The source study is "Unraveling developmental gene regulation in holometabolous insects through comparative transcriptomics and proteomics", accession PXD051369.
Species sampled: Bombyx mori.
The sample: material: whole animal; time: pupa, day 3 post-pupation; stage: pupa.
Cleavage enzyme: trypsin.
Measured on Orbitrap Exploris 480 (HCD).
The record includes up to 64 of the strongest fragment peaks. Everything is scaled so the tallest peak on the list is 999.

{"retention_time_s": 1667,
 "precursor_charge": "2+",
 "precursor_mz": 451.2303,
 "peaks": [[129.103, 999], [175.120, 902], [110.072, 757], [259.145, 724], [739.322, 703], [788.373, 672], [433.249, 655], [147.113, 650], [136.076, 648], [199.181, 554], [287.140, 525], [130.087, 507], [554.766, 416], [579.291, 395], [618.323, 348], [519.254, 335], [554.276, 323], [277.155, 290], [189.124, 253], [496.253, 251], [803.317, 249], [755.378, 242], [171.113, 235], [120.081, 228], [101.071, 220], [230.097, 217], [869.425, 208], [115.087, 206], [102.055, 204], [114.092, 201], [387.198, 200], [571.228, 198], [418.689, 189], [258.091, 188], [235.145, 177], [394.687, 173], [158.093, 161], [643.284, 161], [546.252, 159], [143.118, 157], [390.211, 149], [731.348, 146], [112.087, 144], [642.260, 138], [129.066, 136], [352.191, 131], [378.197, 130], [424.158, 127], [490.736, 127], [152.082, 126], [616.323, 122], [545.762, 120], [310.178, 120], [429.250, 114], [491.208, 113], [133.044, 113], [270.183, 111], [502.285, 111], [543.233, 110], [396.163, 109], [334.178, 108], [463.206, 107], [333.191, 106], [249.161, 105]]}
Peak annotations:
147.113	y(1) +K
502.285	y(4) +HFA
616.323	y(5) +N
731.348	y(6) +D
788.373	y(7) +G
394.687	y(7)++
171.113	b(2) +LG
129.103	y(1)-H2O
130.087	y(1)-NH3
143.118	a(2)
424.158	internal-GDNH
110.072	imm H
120.081	imm F
Possible peptides:
1. LGDNHFAK, probability 0.99
Elemental formula: C40H60N12O12
Calculated mass: 900.4454 Da
Error: +0.8 ppm
Intensity explained: 27%
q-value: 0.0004
Residues whose order the peaks leave open: H5-A7
Further peaks fit a co-eluting peptide: LLQQNHVESQR, charge 3, m/z 451.24; its peaks: y(1) 175.120, y(3) 390.211, y(4) 519.254, y(5) 618.323, y(6) 755.378, y(7) 869.425